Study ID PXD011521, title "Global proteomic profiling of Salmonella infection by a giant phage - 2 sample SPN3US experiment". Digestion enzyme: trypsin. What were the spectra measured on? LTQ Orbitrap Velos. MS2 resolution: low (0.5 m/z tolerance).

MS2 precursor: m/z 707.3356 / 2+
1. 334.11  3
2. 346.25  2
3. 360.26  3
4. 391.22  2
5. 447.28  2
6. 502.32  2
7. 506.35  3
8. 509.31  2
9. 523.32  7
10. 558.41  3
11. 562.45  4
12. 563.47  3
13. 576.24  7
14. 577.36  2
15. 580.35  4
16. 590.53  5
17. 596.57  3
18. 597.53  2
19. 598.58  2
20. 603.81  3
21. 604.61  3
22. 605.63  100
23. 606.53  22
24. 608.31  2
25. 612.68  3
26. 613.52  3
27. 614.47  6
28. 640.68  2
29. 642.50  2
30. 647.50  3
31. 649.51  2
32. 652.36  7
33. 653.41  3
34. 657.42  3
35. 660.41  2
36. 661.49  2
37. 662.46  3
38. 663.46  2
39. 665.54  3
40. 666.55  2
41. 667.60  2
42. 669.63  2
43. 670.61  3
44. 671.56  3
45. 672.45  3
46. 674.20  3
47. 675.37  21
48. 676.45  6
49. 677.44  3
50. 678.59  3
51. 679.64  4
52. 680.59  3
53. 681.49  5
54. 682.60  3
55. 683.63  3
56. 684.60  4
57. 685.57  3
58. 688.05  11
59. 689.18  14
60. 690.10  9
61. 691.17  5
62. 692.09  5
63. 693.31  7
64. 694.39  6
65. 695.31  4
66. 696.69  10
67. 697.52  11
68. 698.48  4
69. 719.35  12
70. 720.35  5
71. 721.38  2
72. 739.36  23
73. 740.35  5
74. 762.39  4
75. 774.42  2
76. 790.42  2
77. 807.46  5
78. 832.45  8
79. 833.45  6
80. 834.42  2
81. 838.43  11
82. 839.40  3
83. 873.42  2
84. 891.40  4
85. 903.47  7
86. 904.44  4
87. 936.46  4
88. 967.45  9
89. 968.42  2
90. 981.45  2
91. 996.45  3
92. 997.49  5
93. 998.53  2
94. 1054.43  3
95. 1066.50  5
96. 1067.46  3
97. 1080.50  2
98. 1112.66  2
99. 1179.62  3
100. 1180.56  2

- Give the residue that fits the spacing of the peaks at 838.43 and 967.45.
  The step is 129.02; glutamate (E) has residue mass 129.04 and matches it.

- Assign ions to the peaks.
  b3 at 334.11, y3 at 360.26, b4 at 447.28, y4 at 523.32, b5 at 576.24, b5 13C at 577.36, y10-H2O++ at 605.63, y5 at 652.36, y5 13C at 653.41, b6-H2O at 657.42, b6 at 675.37, b6 13C at 676.45, y6 at 739.36, y6 13C at 740.35, b7 at 762.39, y7 at 838.43, y7 13C at 839.40, b8-H2O at 873.42, b8 at 891.40, y8 at 967.45, y8 13C at 968.42, b9 at 1054.43, y9 at 1080.50

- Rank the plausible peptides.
  GEFLEVSEYNAR
Probability correct: 99%
Competing matches: nothing close

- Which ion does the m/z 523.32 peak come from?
  m/z 523.32 is identified as y4, representing the last 4 residues (YNAR), charge 1+.

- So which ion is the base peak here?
  The peak at m/z 605.63 belongs to y10-H2O++, i.e. the last 10 residues (FLEVSEYNAR), charge 2+ after loss of water.